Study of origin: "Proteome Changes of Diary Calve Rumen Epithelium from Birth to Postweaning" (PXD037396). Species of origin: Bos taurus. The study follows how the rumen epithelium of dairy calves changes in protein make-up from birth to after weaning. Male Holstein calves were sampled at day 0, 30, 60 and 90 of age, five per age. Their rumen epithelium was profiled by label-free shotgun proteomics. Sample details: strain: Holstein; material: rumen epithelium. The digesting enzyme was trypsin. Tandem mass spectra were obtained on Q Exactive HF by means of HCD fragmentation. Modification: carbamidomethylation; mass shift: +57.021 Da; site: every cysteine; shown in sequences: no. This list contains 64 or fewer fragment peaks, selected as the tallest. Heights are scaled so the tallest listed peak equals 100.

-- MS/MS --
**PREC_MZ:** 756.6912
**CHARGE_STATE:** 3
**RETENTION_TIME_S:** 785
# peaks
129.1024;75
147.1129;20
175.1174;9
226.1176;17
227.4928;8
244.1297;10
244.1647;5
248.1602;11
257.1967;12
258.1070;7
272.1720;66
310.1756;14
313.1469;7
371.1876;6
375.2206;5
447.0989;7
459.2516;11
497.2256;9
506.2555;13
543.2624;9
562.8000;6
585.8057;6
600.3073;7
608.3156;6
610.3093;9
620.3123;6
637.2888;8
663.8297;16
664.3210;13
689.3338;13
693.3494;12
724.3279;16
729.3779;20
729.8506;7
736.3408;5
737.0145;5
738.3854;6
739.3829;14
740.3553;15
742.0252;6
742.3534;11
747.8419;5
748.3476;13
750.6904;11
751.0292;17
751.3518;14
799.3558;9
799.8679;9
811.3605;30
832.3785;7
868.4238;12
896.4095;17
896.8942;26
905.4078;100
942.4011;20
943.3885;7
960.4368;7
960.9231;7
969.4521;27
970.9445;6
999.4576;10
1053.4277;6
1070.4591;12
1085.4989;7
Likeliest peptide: SDKKPDREEIQMSSMGSNTK
Confidence: firm
PTMs: none | Formula: C90H154N28O36S2 | Precursor mass error: -0.2 ppm | Intensity explained: 55% | Backbone bonds with an ion: 12 of 19 | Protein match: Catenin delta 1 (CTNND1, A0ABI0NUK1) | Protein positions: 873-892 | Measured neutral mass: 2267.052 Da | Residues whose order the peaks leave open: S1-D2, P5-E9, G16-N18
Matched peaks: 129.10: y1-18, 147.11: y1, 244.13: internal DK, 248.16: y2, 257.20: internal KK, 313.15: b3-18, 459.25: b4, 506.26: y5, 543.26: b9^2, 637.29: y6, 663.83: b11^2, 689.33: y18^3, 724.33: y7, 740.36: internal PDREEI, 750.69: parent-18^3, 751.03: parent-18^3 13C, 811.36: y8, 896.41: y16-18^2, 896.89: y16-17^2, 905.41: y16^2, 942.40: y9, 969.45: y17^2, 1053.43: y10-17, 1070.46: y10